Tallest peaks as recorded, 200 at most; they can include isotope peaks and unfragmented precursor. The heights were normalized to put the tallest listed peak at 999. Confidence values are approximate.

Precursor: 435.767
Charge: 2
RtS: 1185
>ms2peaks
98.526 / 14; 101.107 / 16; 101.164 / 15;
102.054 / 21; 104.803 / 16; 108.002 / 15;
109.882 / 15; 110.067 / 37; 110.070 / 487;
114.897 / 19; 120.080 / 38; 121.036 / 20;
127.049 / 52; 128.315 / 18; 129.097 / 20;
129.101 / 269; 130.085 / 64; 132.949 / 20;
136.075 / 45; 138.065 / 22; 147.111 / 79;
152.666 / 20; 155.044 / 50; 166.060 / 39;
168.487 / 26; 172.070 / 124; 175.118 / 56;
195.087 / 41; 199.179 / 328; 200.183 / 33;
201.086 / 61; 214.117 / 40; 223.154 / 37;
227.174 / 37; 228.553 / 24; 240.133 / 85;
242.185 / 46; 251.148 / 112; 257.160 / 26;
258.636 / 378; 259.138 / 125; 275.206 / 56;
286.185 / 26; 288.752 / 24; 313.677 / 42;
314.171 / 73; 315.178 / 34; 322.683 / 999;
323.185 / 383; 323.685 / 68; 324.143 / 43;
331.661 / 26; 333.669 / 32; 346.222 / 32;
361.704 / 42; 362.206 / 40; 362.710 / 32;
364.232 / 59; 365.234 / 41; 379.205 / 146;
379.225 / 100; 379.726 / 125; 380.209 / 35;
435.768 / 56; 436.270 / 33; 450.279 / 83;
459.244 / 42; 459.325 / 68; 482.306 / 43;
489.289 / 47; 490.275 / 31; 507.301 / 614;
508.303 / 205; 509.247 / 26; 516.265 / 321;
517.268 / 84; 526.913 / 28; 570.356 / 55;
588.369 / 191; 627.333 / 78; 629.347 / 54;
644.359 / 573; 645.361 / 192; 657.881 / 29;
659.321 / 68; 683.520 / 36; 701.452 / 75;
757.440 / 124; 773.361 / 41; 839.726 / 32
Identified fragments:
- imm(K), 101.107
- imm(H), 110.070
- imm(F), 120.080
- y1-H2O+, 129.101
- y1-NH3+, 130.085
- y1+, 147.111
- internal HG, 195.087
- a2+, 199.179
- a2+ isotope, 200.183
- internal LH-CO, 223.154
- b2+, 227.174
- internal LH, 251.148
- y2-NH3+, 286.185
- y5-NH3++, 314.171
- y5++, 322.683
- y5++ isotope, 323.185
- y5++ 2nd isotope, 323.685
- b3-H2O+, 346.222
- b3+, 364.232
- y6++, 379.225
- prec++, 435.768
- prec++ isotope, 436.270
- y3+, 450.279
- y4-H2O+, 489.289
- y4-NH3+, 490.275
- y4+, 507.301
- y4+ isotope, 508.303
- y5-NH3+, 627.333
- y5+, 644.359
- y5+ isotope, 645.361
- y6+, 757.440
First choice: ILHGFRK
Match confidence: 99%
Mods: none; Protein's organism: Flavobacterium johnsoniae; Neutral mass: 869.519 Da

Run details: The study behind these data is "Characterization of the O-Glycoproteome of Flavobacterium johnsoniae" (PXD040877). The origin of the sample is Flavobacterium johnsoniae UW101. The protein sample was treated with trypsin for digestion. MS/MS acquired on Orbitrap Fusion Lumos.